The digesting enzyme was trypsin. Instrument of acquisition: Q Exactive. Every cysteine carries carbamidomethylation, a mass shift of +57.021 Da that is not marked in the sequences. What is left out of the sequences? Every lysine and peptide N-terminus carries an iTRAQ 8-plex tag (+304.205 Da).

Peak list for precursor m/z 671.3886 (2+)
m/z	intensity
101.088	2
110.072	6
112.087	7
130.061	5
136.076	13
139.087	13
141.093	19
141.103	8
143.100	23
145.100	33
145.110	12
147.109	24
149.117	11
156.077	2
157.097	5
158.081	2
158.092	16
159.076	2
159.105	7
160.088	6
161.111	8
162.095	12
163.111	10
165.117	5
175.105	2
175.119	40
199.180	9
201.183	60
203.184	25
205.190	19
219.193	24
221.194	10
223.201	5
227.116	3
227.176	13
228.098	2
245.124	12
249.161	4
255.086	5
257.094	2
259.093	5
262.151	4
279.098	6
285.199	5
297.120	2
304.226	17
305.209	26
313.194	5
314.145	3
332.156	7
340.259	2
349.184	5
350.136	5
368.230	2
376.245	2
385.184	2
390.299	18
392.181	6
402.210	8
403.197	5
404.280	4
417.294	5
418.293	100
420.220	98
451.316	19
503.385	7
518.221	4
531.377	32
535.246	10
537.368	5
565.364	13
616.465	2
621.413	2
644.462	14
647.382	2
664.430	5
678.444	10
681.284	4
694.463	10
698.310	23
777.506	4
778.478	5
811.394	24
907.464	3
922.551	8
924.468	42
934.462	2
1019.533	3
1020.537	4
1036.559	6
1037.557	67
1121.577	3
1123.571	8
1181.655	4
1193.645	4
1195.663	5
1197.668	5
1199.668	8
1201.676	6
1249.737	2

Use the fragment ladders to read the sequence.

The neutral mass is 1340.763 Da for the 2+ precursor at m/z 671.3886.

y series, read from the C-terminus, beginning at water plus a proton (19.018):
y1 175.119: +156.101 = R
y2 262.151: +87.032 = S
y3 349.184: +87.033 = S
y4 420.220: +71.036 = A
y5 535.246: +115.026 = D
y6 698.310: +163.064 = Y
y7 811.394: +113.084 = L/I
y8 924.468: +113.074 = L/I
From the final y ion to the whole peptide (MH+): 417.30 = L/I with the terminal +304.21

From the N-terminus, the b series, with one proton (1.007) as its origin:
b1 418.293: +417.286 = L/I with the terminal +304.21
b2 531.377: +113.084 = L/I
b3 644.462: +113.085 = L/I
b5 922.551: +278.089 = a gap that may be D + Y, or F + M, or M + M(+15.99) (this step gives no order)

Match = LLIYDASSR, mass (calc.) = 1340.761 Da. The steps do not tell L from I, so the letters chosen there are not shown by the ladders.

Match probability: 0.99
Explained peaks: 175.119 y1 | 262.151 y2 | 349.184 y3 | 420.220 y4 | 535.246 y5 | 698.310 y6 | 811.394 y7 | 924.468 y8 | 418.293 b1 | 531.377 b2 | 644.462 b3 | 922.551 b5 | 158.092 y1-NH3 | 245.124 y2-NH3 | 332.156 y3-NH3 | 402.210 y4-H2O | 403.197 y4-NH3 | 518.221 y5-NH3 | 681.284 y6-NH3 | 907.464 y8-NH3 | 390.299 a1 | 503.385 a2 | 616.465 a3 | 159.076 AS internal | 199.180 LI-CO internal | 227.176 LI internal | 279.098 YD internal | 350.136 YDA internal | 392.181 IYD internal | 112.087 R-NH3 immonium | 136.076 Y immonium